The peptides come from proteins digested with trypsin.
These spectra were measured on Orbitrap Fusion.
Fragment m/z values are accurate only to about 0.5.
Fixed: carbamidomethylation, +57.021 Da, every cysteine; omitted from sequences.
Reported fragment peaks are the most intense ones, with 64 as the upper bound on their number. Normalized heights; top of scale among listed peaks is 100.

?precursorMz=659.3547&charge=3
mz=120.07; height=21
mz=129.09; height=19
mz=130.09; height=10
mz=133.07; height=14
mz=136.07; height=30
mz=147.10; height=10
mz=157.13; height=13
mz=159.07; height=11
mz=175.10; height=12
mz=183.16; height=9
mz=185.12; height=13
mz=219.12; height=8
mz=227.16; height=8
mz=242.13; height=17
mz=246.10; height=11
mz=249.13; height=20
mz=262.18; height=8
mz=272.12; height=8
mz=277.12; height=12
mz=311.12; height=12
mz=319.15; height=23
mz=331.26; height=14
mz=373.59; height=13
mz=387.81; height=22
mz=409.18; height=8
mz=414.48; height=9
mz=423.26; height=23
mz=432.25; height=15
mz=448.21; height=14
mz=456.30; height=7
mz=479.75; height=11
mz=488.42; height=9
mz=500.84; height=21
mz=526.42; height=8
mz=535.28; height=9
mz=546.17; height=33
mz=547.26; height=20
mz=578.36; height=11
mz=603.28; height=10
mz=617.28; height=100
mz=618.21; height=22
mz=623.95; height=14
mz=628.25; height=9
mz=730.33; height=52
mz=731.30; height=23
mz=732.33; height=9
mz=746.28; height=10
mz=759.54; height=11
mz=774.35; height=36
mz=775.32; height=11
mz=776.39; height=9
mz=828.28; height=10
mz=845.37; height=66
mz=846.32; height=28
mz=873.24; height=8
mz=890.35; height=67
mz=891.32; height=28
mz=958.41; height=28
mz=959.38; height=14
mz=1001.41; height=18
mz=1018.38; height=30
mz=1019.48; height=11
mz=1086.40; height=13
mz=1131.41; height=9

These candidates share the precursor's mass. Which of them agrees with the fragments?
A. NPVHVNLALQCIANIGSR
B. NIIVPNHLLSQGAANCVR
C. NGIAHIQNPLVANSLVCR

A fits best.

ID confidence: near certain
Fragment assignments:
y6: 617.28
y8: 890.35
b8: 845.37
y7: 730.33
b7: 774.35
y5: 546.17
y9: 1018.38
b9: 958.41
b8 isotope: 846.32
y8 isotope: 891.32
y7 isotope: 731.30
y3: 319.15
b8^2+: 423.26
b7^2+: 387.81
y6 isotope: 618.21
y9-18^2+: 500.84
y9-17: 1001.41
y4: 432.25
b4: 448.21
b6^2+: 331.26
b11^2+: 623.95
b9 isotope: 959.38
y1: 175.10
b3: 311.12
b7 isotope: 775.32
y9 isotope: 1019.48
b9^2+: 479.75
y10: 1131.41
y8-17: 873.24
y2: 262.18